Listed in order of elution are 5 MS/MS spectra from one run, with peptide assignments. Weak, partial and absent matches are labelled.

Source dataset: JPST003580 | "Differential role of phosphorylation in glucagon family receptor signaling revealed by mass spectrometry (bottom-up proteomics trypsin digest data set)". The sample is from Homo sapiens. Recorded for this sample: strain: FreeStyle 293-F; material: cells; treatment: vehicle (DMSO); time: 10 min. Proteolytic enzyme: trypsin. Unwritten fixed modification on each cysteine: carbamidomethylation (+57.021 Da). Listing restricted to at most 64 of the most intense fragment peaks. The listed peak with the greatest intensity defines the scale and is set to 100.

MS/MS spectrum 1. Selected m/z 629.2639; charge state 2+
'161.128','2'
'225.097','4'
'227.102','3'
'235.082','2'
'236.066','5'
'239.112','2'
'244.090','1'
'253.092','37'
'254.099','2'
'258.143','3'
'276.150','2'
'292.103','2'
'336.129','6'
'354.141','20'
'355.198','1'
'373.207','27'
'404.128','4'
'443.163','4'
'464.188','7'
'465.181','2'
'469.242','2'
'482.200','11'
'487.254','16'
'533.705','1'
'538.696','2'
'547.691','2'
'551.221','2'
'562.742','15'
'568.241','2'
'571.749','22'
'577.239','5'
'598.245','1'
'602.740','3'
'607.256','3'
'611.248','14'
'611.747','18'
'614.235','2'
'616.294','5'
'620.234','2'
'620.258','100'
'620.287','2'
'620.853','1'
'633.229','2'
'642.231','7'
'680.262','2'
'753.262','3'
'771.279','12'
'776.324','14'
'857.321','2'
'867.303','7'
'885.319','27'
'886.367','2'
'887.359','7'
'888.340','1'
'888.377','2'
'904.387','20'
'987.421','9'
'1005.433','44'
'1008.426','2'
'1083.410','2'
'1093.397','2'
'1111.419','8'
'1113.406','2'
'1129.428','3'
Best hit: DHTQCENPEK
Probability: 0.99
Elemental formula: C49H76N16O21S
Calculated mass: 1256.5092 Da
Bond coverage: 9 of 9
Protein match: Gastric inhibitory polypeptide receptor (GIPR, P48546)
Species: Homo sapiens
Peak labels:
- 225.097: a2
- 227.102: internal PE
- 235.082: b2-H2O
- 239.112: internal HT
- 253.092: b2
- 258.143: y2-H2O
- 276.150: y2
- 336.129: b3-H2O
- 354.141: b3
- 355.198: y3-H2O
- 373.207: y3
- 443.163: b7^2
- 464.188: b4-H2O
- 465.181: b4-NH3
- 469.242: y4-H2O
- 482.200: b4
- 487.254: y4
- 547.691: b9-NH3^2
- 562.742: y9-H2O^2
- 571.749: y9^2
- 614.235: a5
- 616.294: y5
- 620.258: parent-H2O^2
- 642.231: b5
- 753.262: b6-H2O
- 771.279: b6
- 776.324: y6
- 857.321: a7
- 867.303: b7-H2O
- 885.319: b7
- 886.367: y7-H2O
- 887.359: y7-NH3
- 904.387: y7
- 987.421: y8-H2O
- 1005.433: y8
- 1093.397: b9-H2O
- 1111.419: b9

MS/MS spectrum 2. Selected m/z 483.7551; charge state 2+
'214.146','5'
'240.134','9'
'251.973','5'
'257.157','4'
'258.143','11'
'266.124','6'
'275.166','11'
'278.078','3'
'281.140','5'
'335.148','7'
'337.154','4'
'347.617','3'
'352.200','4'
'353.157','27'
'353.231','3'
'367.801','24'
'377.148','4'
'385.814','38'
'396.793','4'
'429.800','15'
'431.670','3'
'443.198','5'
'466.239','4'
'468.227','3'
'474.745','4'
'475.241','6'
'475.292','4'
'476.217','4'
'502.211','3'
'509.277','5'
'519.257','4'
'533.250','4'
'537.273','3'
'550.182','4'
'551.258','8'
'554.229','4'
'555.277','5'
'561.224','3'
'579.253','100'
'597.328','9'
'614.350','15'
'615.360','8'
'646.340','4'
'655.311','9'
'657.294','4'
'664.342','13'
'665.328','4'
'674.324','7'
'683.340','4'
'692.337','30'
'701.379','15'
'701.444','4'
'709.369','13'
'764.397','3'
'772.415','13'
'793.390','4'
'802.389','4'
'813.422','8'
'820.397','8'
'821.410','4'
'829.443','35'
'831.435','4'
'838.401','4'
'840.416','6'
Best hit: HGASPELQK
Probability: 0.99
Elemental formula: C41H67N13O14
Calculated mass: 965.4930 Da
Bond coverage: 7 of 8
Protein match: Peroxisomal membrane protein 11B (PEX11B, O96011)
Species: Homo sapiens
Peak labels:
- 258.143: y2-NH3
- 266.124: b3
- 335.148: b4-H2O
- 353.157: b4
- 474.745: parent-H2O^2
- 475.241: parent-NH3^2
- 551.258: a6
- 579.253: b6
- 597.328: y5-NH3
- 614.350: y5
- 664.342: a7
- 674.324: b7-H2O
- 692.337: b7
- 701.379: y6
- 772.415: y7
- 802.389: b8-H2O
- 820.397: b8
- 829.443: y8

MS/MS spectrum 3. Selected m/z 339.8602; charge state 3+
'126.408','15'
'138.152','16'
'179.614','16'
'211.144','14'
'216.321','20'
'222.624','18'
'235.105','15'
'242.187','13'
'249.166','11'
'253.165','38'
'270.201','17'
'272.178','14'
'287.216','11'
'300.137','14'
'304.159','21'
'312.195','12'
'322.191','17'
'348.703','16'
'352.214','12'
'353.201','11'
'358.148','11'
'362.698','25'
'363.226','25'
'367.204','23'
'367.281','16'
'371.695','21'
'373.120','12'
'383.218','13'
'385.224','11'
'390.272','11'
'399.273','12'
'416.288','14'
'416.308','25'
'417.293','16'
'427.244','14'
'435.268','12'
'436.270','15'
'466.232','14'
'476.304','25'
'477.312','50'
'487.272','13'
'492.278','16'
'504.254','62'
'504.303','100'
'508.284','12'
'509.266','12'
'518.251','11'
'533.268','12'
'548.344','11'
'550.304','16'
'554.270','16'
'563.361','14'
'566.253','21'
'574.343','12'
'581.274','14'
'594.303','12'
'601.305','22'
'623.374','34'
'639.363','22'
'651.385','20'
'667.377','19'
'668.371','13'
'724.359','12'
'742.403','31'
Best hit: FLRPHYGK
Probability: 0.85
Other contenders: another sequence or form - 0.15
Elemental formula: C49H72N14O10
Calculated mass: 1016.5556 Da
Bond coverage: 3 of 7
Protein match: 26S proteasome non-ATPase regulatory subunit 2 (PSMD2, Q13200)
Species: Homo sapiens
Peak labels:
- 367.204: y3
- 427.244: y7-NH3^2
- 504.254: y4
- 601.305: y5
- 623.374: a5
- 651.385: b5

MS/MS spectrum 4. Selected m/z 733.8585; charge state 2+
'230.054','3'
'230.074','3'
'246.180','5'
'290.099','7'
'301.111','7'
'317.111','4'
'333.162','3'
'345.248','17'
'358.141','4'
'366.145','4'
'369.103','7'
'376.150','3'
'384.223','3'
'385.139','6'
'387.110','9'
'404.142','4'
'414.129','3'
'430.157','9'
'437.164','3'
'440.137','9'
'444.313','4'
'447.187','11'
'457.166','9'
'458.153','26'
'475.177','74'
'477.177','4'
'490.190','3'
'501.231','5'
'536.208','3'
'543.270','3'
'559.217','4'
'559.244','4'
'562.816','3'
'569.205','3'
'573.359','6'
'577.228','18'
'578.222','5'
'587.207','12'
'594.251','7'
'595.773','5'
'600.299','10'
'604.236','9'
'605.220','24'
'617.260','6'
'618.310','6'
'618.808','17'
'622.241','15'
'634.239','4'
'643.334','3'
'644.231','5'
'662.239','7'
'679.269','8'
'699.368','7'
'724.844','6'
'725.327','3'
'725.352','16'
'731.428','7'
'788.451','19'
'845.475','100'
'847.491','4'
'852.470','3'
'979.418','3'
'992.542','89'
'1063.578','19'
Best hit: DNSNFTCLVAIGR
Probability: 0.90
Elemental formula: C61H99N19O21S
Calculated mass: 1465.6984 Da
Bond coverage: 4 of 12
Protein match: Basic helix-loop-helix ARNT-like protein 2 (BMAL2, Q8WYA1)
Species: Homo sapiens
Peak labels:
- 230.074: b2
- 317.111: b3
- 414.129: b4-NH3
- 578.222: b5
- 662.239: b6-NH3
- 679.269: b6
- 724.844: parent-H2O^2
- 725.352: parent-NH3^2
- 788.451: y7

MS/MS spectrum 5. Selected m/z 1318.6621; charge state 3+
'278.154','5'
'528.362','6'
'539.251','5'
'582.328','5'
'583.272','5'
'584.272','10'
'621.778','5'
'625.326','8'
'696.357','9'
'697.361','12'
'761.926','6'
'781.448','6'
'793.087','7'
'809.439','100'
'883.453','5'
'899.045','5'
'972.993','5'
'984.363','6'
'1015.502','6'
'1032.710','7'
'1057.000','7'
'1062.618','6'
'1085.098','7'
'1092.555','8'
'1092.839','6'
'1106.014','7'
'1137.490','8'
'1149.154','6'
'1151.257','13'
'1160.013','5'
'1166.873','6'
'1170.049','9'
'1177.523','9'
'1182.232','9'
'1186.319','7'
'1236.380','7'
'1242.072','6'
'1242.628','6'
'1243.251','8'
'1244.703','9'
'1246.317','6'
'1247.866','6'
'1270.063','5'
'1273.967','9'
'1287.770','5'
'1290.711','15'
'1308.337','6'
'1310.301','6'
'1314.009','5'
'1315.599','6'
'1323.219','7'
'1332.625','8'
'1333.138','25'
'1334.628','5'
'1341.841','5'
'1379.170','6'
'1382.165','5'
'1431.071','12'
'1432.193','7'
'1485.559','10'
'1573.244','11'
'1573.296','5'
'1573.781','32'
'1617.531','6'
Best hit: LDPQELLPWVVPNNQGIAQEEALHLIDEMDLNGDK
Probability: 0.60
Other contenders: another sequence or form - 0.40
Peak labels:
- 583.272: b5
- 696.357: b6
- 809.439: b7
- 1092.555: b9
- 1106.014: y20^2
- 1170.049: y21^2
- 1290.711: b11
- 1332.625: y24^2
- 1382.165: y25^2
- 1573.244: y28^2
- 1573.296: b28-NH3^2